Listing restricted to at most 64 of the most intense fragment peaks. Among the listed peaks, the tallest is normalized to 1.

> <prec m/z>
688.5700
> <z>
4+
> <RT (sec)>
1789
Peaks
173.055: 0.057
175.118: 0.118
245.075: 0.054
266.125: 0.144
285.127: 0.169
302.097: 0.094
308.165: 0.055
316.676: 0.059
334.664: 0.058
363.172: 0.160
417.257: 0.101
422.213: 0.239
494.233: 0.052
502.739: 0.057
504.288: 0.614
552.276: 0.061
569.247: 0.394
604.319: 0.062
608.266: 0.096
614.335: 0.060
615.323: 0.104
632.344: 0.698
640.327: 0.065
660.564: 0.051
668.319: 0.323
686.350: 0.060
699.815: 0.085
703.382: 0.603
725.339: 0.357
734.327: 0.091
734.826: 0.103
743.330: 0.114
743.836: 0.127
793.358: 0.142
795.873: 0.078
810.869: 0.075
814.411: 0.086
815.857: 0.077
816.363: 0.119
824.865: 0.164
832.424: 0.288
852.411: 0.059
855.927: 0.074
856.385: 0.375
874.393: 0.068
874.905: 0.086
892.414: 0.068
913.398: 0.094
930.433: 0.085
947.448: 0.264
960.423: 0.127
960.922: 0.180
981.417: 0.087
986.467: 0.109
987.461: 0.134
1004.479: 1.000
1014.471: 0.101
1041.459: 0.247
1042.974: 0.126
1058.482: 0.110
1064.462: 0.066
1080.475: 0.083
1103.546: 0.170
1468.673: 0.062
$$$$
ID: HQGVM(ox)VGMGQK(gg)DSYVGDEAQSK(gg)R
P(correct): 0.80
Competing matches: anything else (prob. 0.20)
Assignments: 173.055 is internal-GD | 175.118 is y1 | 245.075 is internal-DE | 266.125 is b2 | 285.127 is b5++ | 302.097 is internal-GDE | 308.165 is y4-NH3++ | 316.676 is y4++ | 334.664 is b6++ | 363.172 is b7++ | 417.257 is y2 | 422.213 is b4 | 494.233 is y8-NH3++ | 502.739 is y8++ | 504.288 is y3 | 552.276 is y9++ | 569.247 is b5 | 604.319 is b6-CH4SO | 608.266 is internal-K(gg)DSY | 614.335 is y4-H2O | 615.323 is y4-NH3 | 632.344 is y4 | 668.319 is b6 | 686.350 is y5-NH3 | 699.815 is b12++ | 703.382 is y5 | 725.339 is b7 | 734.327 is b13-H2O++ | 734.826 is y12++ | 743.330 is b13++ | 743.836 is b13++ isotope | 814.411 is y6-H2O | 815.857 is b14-H2O++ | 816.363 is b14-NH3++ | 824.865 is b14++ | 832.424 is y6 | 856.385 is b8 | 874.393 is b15++ | 913.398 is b9 | 930.433 is y7-NH3 | 947.448 is y7 | 960.423 is b17++ | 960.922 is b17++ isotope | 986.467 is y8-H2O | 987.461 is y8-NH3 | 1004.479 is y8 | 1041.459 is b10 | 1103.546 is y9 | 1468.673 is y12

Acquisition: Origin (species): Mus musculus. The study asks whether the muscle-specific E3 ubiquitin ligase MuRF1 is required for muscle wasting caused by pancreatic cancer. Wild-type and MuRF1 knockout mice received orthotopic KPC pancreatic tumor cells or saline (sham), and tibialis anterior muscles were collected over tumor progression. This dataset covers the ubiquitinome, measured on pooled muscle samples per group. Proteolysis: trypsin. Acquisition details: instrument Orbitrap Fusion Lumos, fragmentation HCD.